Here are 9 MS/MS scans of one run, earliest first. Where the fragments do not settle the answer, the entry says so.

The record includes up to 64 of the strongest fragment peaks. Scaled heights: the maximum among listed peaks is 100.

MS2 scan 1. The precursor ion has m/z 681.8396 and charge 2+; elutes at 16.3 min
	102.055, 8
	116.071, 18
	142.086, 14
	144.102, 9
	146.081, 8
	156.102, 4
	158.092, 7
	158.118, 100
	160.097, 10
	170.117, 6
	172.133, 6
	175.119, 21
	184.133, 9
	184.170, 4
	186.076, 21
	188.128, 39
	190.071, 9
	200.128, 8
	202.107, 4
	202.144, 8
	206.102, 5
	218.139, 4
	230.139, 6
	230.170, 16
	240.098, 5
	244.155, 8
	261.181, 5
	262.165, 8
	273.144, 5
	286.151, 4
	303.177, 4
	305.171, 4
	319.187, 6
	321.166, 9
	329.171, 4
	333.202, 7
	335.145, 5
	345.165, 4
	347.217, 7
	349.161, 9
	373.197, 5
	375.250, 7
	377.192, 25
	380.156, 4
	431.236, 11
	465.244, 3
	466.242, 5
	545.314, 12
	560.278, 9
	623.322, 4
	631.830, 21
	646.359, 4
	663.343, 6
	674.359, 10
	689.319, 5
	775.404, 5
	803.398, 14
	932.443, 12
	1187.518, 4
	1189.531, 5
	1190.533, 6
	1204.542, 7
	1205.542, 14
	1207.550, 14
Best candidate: [TMT6plex]-SK[Succinyl]EEEQQR
Confidence: very likely
Modified residues: a TMT 6/10/11-plex tag on the N-terminus and succinylation on K2
Molecular formula: C52[13C]4H92N15[15N]O23
Precursor error: +1.5 ppm
Matched peaks: 102.06 imm E | 158.09 y1-NH3 | 175.12 y1 | 230.17 whole tag | 286.15 y2-NH3 | 303.18 y2 | 345.17 y5²⁺ | 431.24 y3 | 545.31 b2 | 560.28 y4 | 646.36 a3 | 674.36 b3 | 689.32 y5 | 775.40 a4 | 803.40 b4 | 932.44 b5

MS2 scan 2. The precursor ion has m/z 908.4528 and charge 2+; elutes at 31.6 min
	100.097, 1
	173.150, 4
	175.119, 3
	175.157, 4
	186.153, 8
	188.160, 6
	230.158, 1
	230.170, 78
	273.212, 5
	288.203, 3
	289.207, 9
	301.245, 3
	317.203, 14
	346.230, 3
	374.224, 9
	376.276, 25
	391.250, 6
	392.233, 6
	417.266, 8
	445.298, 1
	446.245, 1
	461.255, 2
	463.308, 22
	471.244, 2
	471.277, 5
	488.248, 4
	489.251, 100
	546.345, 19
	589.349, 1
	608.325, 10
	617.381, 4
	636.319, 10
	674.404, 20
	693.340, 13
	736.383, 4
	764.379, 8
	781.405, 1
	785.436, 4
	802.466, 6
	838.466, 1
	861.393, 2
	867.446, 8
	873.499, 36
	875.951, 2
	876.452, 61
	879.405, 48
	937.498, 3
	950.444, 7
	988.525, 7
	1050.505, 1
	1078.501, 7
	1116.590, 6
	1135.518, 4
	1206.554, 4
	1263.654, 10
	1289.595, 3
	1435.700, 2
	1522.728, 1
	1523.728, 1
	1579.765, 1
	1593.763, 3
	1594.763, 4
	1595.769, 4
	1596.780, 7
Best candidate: [TMT6plex]-SGDFGADAQGAM[Oxidation]SK[TMT6plex]
Confidence: near certain
Modified residues: a TMT 6/10/11-plex tag on the N-terminus, oxidation on M12 and a TMT 6/10/11-plex tag on K14
Molecular formula: C70[13C]8H124N18[15N]2O27S
Precursor error: +2.0 ppm
Organism: Mus musculus
Matched peaks: 230.17 whole tag | 289.21 a1 | 317.20 b1 | 346.23 a2 | 374.22 b2 | 376.28 y1 | 445.30 y2-H2O | 461.26 a3 | 463.31 y2 | 471.24 b3-H2O | 489.25 b3 | 546.35 y3-CH4SO | 608.33 a4 | 617.38 y4-CH4SO | 636.32 b4 | 674.40 y5-CH4SO | 693.34 b5 | 736.38 a6 | 764.38 b6 | 802.47 y6-CH4SO | 861.39 b7-H2O | 873.50 y7-CH4SO | 876.45 prec-CH4SO²⁺ | 879.41 b7 | 937.50 y7 | 950.44 b8 | 988.53 y8-CH4SO | 1050.51 a9 | 1078.50 b9 | 1116.59 y10-CH4SO | 1135.52 b10 | 1206.55 b11 | 1263.65 y11-CH4SO | 1289.60 b12-CH4SO | 1435.70 y13-CH4SO

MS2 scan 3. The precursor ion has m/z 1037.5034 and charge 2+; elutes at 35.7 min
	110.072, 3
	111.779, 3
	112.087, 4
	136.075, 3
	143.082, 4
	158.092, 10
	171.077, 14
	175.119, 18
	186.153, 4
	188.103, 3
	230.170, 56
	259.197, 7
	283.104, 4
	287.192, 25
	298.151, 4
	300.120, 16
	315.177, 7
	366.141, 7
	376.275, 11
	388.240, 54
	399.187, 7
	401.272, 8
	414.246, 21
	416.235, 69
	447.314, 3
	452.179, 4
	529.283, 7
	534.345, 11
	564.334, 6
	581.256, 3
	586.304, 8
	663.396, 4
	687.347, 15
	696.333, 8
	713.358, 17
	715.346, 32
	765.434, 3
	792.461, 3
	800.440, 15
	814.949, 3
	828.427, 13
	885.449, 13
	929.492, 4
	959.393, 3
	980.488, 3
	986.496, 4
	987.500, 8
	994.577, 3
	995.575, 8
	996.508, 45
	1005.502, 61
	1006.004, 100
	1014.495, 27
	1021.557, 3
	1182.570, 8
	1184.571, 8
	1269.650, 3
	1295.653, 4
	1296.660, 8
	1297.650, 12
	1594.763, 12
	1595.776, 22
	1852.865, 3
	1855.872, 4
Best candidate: [TMT6plex]-GEP[Oxidation]GELGEP[Oxidation]GLP[Oxidation]GEVGM[Oxidation]R
Confidence: likely
Matched peaks: 112.09 imm R-NH3 | 158.09 y1-NH3 | 175.12 y1 | 230.17 whole tag | 259.20 a1 | 287.19 b1 | 300.12 EP[Oxidation]G internal | 315.18 y3-CH4SO | 388.24 a2 | 399.19 P[Oxidation]GEV internal | 414.25 y4-CH4SO | 416.24 b2 | 529.28 b3 | 586.30 b4 | 687.35 a5 | 713.36 y7-CH4SO | 715.35 b5 | 800.44 a6 | 828.43 b6 | 885.45 b7 | 986.50 a8 | 996.51 y10-CH4SO | 1005.50 prec-CH4SO²⁺ | 1006.00 prec-CH4SO²⁺ M+1 | 1014.50 b8 | 1182.57 y12-CH4SO | 1184.57 b10 | 1269.65 a11 | 1295.65 y13-CH4SO | 1297.65 b11 | 1594.76 y16-CH4SO | 1595.78 y16-CH4SO M+1

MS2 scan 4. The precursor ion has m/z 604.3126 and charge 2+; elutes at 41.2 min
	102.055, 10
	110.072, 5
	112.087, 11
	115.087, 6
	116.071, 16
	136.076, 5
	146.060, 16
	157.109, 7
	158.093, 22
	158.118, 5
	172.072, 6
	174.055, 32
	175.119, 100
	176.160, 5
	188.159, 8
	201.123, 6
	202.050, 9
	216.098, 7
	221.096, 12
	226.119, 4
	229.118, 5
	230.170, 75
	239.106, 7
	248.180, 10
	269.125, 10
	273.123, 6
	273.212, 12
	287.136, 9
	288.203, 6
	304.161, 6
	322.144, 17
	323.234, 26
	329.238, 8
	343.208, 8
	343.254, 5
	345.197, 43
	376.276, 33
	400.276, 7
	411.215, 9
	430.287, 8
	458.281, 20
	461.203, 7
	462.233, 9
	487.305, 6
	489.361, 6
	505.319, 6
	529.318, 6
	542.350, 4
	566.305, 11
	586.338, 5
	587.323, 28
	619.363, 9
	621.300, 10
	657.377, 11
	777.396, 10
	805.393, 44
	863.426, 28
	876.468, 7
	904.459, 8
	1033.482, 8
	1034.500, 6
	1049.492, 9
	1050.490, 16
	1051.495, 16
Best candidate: [TMT6plex]-DLEW[Dioxidation]VER
Confidence: very likely
Modified residues: a TMT 6/10/11-plex tag on the N-terminus and dioxidation on W4
Molecular formula: C50[13C]4H83N12[15N]O18
Precursor error: +1.9 ppm
Organism: Mus musculus
Matched peaks: 102.06 imm E | 112.09 imm R-NH3 | 157.11 y1-H2O | 158.09 y1-NH3 | 175.12 y1 | 230.17 whole tag | 287.14 y2-NH3 | 304.16 y2 | 345.20 b1 | 430.29 a2 | 458.28 b2 | 461.20 LEW[Dioxidation] internal | 587.32 b3 | 621.30 y4 | 777.40 a4 | 805.39 b4 | 863.43 y6 | 876.47 a5 | 904.46 b5

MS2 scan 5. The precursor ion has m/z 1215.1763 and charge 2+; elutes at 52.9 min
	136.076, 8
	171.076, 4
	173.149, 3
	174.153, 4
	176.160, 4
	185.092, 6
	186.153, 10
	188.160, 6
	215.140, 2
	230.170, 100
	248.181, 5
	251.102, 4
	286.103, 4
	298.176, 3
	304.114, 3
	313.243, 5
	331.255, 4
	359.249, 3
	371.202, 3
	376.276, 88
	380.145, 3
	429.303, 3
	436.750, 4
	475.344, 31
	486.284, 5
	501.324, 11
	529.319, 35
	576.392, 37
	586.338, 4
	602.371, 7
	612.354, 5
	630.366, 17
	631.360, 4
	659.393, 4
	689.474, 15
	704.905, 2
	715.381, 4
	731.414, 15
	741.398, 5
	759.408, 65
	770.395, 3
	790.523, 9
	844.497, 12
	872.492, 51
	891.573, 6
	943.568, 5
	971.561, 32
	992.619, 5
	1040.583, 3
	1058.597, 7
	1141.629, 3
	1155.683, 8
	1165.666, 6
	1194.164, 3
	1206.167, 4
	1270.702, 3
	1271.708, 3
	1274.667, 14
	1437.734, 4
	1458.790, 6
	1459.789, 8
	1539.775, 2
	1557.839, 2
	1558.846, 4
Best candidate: [TMT6plex]-AK[Succinyl]TEIVSTDYTTTLTVK[TMT6plex]
Confidence: very likely
Modified residues: a TMT 6/10/11-plex tag on the N-terminus, succinylation on K2 and a TMT 6/10/11-plex tag on K17
Molecular formula: C102[13C]8H183N21[15N]2O37
Precursor error: +1.1 ppm
Organism: Mus musculus
Matched peaks: 136.08 imm Y | 215.14 TL internal | 230.17 whole tag | 286.10 STD-H2O internal | 304.11 STD internal | 359.25 y1-NH3 | 376.28 y1 | 380.15 TDY internal | 475.34 y2 | 501.32 a2 | 529.32 b2 | 576.39 y3 | 602.37 a3 | 612.35 b3-H2O | 630.37 b3 | 689.47 y4 | 731.41 a4 | 741.40 b4-H2O | 759.41 b4 | 790.52 y5 | 844.50 a5 | 872.49 b5 | 891.57 y6 | 943.57 a6 | 971.56 b6 | 992.62 y7 | 1040.58 b7-H2O | 1058.60 b7 | 1141.63 b8-H2O | 1155.68 y8 | 1206.17 prec-H2O²⁺ | 1270.70 y9 | 1271.71 y9 M+1 | 1274.67 b9 | 1437.73 b10 | 1458.79 y11 | 1459.79 y11 M+1

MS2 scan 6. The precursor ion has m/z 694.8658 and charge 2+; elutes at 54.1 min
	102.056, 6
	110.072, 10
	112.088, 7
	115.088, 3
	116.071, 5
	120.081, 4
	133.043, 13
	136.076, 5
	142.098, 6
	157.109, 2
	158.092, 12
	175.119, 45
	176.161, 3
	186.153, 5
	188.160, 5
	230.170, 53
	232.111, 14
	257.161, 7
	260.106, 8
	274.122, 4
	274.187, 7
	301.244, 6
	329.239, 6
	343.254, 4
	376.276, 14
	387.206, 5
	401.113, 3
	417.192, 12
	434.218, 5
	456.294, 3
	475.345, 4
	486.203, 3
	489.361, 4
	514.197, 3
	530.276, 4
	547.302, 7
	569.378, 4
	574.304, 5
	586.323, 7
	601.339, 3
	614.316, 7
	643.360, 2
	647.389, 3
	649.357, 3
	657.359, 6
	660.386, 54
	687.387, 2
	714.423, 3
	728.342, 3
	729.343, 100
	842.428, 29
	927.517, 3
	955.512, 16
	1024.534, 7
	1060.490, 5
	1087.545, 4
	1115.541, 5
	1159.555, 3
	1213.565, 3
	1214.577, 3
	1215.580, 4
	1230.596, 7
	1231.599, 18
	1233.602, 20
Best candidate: [TMT6plex]-VD[Dehydrated]GMDILC[Carbamidomethyl]VR
Confidence: very likely
Modified residues: a TMT 6/10/11-plex tag on the N-terminus, dehydration on D2 and carbamidomethylation on C8
Molecular formula: C56[13C]4H102N15[15N]O17S2
Precursor error: +1.1 ppm
Organism: Mus musculus
Matched peaks: 112.09 imm R-NH3 | 133.04 imm C(cam) | 157.11 y1-H2O | 158.09 y1-NH3 | 175.12 y1 | 230.17 whole tag | 232.11 C[Carbamidomethyl]V-CO internal | 257.16 y2-NH3 | 260.11 C[Carbamidomethyl]V internal | 274.12 LC[Carbamidomethyl] internal | 274.19 y2 | 301.24 a1 | 329.24 b1 | 387.21 ILC[Carbamidomethyl] internal | 401.11 D[Dehydrated]GMD internal | 417.19 y3-NH3 | 434.22 y3 | 530.28 y4-NH3 | 547.30 y4 | 586.32 a4 | 614.32 b4 | 643.36 y5-NH3 | 660.39 y5 | 729.34 b5 | 842.43 b6 | 927.52 a7 | 955.51 b7 | 1060.49 y9 | 1087.55 a8 | 1115.54 b8

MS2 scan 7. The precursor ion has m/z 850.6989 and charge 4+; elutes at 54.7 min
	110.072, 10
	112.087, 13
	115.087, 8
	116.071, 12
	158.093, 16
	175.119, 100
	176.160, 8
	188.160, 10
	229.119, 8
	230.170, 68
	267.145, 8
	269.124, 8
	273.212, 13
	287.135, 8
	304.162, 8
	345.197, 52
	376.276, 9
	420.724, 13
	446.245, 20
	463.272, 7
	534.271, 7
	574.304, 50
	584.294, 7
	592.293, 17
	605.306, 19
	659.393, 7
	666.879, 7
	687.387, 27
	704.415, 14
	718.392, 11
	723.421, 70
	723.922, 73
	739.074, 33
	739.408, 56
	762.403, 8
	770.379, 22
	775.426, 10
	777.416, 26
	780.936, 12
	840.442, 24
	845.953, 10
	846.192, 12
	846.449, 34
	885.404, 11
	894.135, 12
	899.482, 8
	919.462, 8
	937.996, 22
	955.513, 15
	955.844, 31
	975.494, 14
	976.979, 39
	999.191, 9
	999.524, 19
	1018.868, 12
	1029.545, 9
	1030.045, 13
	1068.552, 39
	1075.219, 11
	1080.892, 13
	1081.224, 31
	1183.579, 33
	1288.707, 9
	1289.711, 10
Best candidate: [TMT6plex]-DTQLH[Oxidation]LDDALRGQDDLK[TMT6plex]EQLAM[Oxidation]VER
Confidence: toss-up
Matched peaks: 110.07 imm H | 112.09 imm R-NH3 | 158.09 y1-NH3 | 175.12 y1 | 230.17 whole tag | 287.14 y2-NH3 | 304.16 y2 | 345.20 b1 | 420.72 b5²⁺ | 446.25 b2 | 574.30 b3 | 592.29 b8²⁺ | 659.39 a4 | 687.39 b4 | 762.40 b11²⁺ | 840.44 b5 | 846.19 prec-H2O⁴⁺ | 846.45 y12²⁺ | 1068.55 b7 | 1183.58 b8

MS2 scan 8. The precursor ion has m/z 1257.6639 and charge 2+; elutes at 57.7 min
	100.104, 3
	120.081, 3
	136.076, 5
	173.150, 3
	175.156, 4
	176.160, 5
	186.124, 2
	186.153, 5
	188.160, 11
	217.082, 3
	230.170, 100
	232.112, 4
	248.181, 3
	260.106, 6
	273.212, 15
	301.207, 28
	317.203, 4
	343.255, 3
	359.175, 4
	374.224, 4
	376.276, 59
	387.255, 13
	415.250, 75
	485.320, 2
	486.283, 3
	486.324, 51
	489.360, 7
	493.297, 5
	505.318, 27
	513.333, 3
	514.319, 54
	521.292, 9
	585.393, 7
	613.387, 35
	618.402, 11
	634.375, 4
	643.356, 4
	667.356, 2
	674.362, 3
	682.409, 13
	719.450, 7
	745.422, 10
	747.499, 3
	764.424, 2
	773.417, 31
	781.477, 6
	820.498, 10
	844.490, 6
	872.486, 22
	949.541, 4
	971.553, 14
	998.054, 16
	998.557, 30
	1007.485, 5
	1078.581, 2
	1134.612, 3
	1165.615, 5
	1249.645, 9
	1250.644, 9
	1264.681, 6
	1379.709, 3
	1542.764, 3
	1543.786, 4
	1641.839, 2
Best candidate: [TMT6plex]-ANVVC[Carbamidomethyl]VVYDVSEETTIEK[TMT6plex] as its M+1 isotope
Confidence: near certain
Modified residues: a TMT 6/10/11-plex tag on the N-terminus, carbamidomethylation on C5 and a TMT 6/10/11-plex tag on K18
Molecular formula: C104[13C]8H183N23[15N]2O37S
Organism: Mus musculus
Matched peaks: 136.08 imm Y | 217.08 SE internal | 230.17 whole tag | 232.11 VC[Carbamidomethyl]-CO internal | 260.11 VC[Carbamidomethyl] internal | 273.21 a1 | 301.21 b1 | 359.18 VVC[Carbamidomethyl] internal | 376.28 y1 | 387.26 a2 | 415.25 b2 | 486.32 a3 | 505.32 y2 | 514.32 b3 | 585.39 a4 | 613.39 b4 | 618.40 y3 | 719.45 y4 | 745.42 a5 | 773.42 b5 | 820.50 y5 | 844.49 a6 | 872.49 b6 | 949.54 y6 | 971.55 b7 | 1078.58 y7 | 1134.61 b8 | 1165.62 y8 | 1249.65 b9 | 1250.64 b9 M+1 | 1264.68 y9 | 1379.71 y10 | 1542.76 y11 | 1641.84 y12

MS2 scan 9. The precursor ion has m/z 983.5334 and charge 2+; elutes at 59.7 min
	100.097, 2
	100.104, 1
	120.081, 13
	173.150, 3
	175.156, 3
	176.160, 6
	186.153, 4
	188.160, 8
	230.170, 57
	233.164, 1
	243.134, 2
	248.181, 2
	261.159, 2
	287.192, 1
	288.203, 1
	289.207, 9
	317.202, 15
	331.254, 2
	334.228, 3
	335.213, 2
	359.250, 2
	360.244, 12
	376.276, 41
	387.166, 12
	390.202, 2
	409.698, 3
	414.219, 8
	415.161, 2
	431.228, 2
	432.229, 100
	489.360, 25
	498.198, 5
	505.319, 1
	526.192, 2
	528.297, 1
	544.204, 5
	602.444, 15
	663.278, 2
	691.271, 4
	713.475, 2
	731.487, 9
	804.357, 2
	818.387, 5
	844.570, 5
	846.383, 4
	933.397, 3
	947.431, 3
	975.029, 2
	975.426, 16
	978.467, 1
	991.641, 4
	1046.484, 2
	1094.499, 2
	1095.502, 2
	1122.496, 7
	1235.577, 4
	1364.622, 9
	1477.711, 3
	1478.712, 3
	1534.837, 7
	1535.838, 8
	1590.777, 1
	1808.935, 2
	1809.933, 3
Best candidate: [TMT6plex]-SDPD[Dehydrated]GYEFLEILK[TMT6plex]
Confidence: likely
Matched peaks: 120.08 imm F | 230.17 whole tag | 233.16 FL-CO internal | 243.13 LE internal | 261.16 FL internal | 289.21 a1 | 317.20 b1 | 359.25 y1-NH3 | 376.28 y1 | 390.20 EFL internal | 414.22 b2-H2O | 415.16 PD[Dehydrated]GY internal | 432.23 b2 | 489.36 y2 | 544.20 PD[Dehydrated]GYE internal | 602.44 y3 | 691.27 PD[Dehydrated]GYEF internal | 713.48 y4-H2O | 731.49 y4 | 818.39 a6 | 844.57 y5 | 846.38 b6 | 947.43 a7 | 975.43 b7 | 991.64 y6 | 1094.50 a8 | 1095.50 a8 M+1 | 1122.50 b8 | 1235.58 b9 | 1364.62 b10 | 1477.71 b11 | 1478.71 b11 M+1 | 1534.84 y11 | 1535.84 y11 M+1 | 1590.78 b12

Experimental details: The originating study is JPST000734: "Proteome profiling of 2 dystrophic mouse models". The specimen is from Mus musculus. Sample conditions: strain: C57BL/6 background; material: tibialis anterior muscle; health: mixed: healthy and Duchenne muscular dystrophy models; time: 16 weeks of age; multiplexed genotypes: wild type, mdx, mdx52 (3 mice each); fraction: IEF fraction 22. The proteins were cleaved with trypsin. Spectra from Q Exactive, fragmentation method HCD.